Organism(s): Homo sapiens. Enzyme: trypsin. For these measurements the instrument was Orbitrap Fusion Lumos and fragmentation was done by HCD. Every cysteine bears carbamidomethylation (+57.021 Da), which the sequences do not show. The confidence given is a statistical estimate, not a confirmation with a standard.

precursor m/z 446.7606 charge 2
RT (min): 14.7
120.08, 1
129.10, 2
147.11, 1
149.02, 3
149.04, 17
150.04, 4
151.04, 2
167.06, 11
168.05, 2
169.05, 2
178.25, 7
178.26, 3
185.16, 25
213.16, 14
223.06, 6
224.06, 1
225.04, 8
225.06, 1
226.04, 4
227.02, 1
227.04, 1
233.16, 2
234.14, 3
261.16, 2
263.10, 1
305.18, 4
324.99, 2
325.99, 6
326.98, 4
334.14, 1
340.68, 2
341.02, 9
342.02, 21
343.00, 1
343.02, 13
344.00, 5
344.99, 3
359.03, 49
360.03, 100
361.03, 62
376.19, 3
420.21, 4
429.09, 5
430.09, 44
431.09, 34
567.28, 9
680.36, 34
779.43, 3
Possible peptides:
1. IFLVDASK: fairly confident
Elemental formula: C42H69N9O12
Error: +0.1 ppm
Explained intensity: 4%
Backbone bonds with an ion: 6 of 7
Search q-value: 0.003
Source protein: X-ray repair cross-complementing protein 6 (XRCC6, P12956)
Protein's organism: Homo sapiens
Measured neutral mass: 891.507 Da
Peptide ends: one end was not made by the enzyme
Residues the ladder does not order: L3-V4
Peak assignments:
m/z 147.11: y1+
m/z 234.14: y2+
m/z 305.18: y3+
m/z 420.21: y4+
m/z 779.43: y7+
m/z 261.16: b2+
m/z 129.10: y1-H2O+
m/z 233.16: a2+
m/z 120.08: F immonium